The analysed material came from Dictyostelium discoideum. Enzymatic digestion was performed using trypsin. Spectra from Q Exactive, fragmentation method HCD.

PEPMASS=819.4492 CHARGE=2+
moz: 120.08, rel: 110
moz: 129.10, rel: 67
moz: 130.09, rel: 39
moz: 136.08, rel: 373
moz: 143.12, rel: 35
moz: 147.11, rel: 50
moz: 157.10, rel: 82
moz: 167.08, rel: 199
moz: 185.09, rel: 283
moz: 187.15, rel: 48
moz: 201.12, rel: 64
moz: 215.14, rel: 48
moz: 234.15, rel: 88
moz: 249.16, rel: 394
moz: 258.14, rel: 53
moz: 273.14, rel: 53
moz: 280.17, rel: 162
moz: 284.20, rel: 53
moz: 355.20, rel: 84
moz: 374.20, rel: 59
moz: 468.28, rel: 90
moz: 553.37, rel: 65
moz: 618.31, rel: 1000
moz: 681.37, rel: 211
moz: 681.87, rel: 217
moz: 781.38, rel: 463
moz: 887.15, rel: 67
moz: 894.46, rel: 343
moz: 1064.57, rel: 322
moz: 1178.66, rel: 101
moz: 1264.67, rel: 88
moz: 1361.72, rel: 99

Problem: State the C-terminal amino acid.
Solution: K (lysine).

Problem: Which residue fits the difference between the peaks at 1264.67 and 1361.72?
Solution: The residue mass of proline (P) is 97.05, which matches the gap of 97.05.

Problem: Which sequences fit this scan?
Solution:
  LYPSLGLLYPEGTSK (prob. 99%)

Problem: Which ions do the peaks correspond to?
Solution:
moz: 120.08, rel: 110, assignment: none
moz: 129.10, rel: 67, assignment: y1-H2O
moz: 130.09, rel: 39, assignment: y1-NH3
moz: 136.08, rel: 373, assignment: Y immonium
moz: 143.12, rel: 35, assignment: none
moz: 147.11, rel: 50, assignment: y1
moz: 157.10, rel: 82, assignment: int(PS-CO)
moz: 167.08, rel: 199, assignment: int(PS-H2O)
moz: 185.09, rel: 283, assignment: int(PS)
moz: 187.15, rel: 48, assignment: none
moz: 201.12, rel: 64, assignment: int(SL)
moz: 215.14, rel: 48, assignment: none
moz: 234.15, rel: 88, assignment: y2
moz: 249.16, rel: 394, assignment: a2
moz: 258.14, rel: 53, assignment: int(SLG)
moz: 273.14, rel: 53, assignment: none
moz: 280.17, rel: 162, assignment: none
moz: 284.20, rel: 53, assignment: int(LGL)
moz: 355.20, rel: 84, assignment: int(PSLG)
moz: 374.20, rel: 59, assignment: b3
moz: 468.28, rel: 90, assignment: int(PSLGL)
moz: 553.37, rel: 65, assignment: none
moz: 618.31, rel: 1000, assignment: y6
moz: 681.37, rel: 211, assignment: y13++
moz: 681.87, rel: 217, assignment: y13++ isotope
moz: 781.38, rel: 463, assignment: y7
moz: 887.15, rel: 67, assignment: none
moz: 894.46, rel: 343, assignment: y8
moz: 1064.57, rel: 322, assignment: y10
moz: 1178.66, rel: 101, assignment: none
moz: 1264.67, rel: 88, assignment: y12
moz: 1361.72, rel: 99, assignment: y13

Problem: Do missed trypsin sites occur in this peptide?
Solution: Missed cleavages: none.

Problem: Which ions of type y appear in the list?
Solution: y1, y2, y6, y7, y8, y10, y12 and y13.

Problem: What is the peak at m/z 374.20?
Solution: You are looking at b3 at m/z 374.20, which corresponds to the first 3 residues (LYP), charge 1+.